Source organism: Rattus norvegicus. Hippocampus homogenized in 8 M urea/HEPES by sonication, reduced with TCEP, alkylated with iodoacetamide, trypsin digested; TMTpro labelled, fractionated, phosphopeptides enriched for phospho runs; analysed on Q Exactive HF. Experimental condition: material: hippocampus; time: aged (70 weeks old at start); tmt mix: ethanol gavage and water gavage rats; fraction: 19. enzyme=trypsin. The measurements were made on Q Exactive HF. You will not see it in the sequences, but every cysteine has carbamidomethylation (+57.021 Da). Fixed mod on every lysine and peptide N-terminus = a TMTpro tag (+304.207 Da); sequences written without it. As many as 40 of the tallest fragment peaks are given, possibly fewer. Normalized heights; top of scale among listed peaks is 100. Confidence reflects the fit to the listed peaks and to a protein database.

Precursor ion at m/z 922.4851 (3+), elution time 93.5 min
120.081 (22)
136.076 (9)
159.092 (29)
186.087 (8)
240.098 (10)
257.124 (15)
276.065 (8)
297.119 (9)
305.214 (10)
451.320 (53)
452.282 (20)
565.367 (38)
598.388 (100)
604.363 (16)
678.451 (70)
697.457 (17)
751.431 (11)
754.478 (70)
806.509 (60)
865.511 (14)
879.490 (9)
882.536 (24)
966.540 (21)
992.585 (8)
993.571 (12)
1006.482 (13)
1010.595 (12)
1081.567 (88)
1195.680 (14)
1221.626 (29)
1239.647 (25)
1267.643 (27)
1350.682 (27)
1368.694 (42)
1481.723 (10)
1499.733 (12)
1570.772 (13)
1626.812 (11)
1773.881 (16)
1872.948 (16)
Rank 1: FLIQCDWTMAGQQQGVFK [confident]
Modified residues: only the fixed ones
Monoisotopic mass: 2764.4326 Da
Mass error: +0.3 ppm
Bond coverage: 16 of 17
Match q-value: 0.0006
Protein match: Protein TANC2 (Tanc2, F1LTE0)
Residues: 969-986
Organism: Rattus norvegicus
Precursor neutral mass: 2764.433 Da
Order not fixed by the main ion series: G11-Q12
Marked peaks: 120.081 = immonium F, 159.092 = immonium W, 186.087 = int GQ, 257.124 = int QQ, 276.065 = int CD, 305.214 = tag ion, 451.320 = y1, 452.282 = b1, 565.367 = b2, 598.388 = y2, 678.451 = b3, 697.457 = y3, 754.478 = y4, 806.509 = b4, 865.511 = y5-NH3, 882.536 = y5, 966.540 = b5, 993.571 = y6-NH3, 1010.595 = y6, 1081.567 = b6, 1195.680 = y8, 1239.647 = a7, 1267.643 = b7, 1350.682 = b8-H2O, 1368.694 = b8, 1481.723 = b9-H2O, 1499.733 = b9, 1570.772 = b10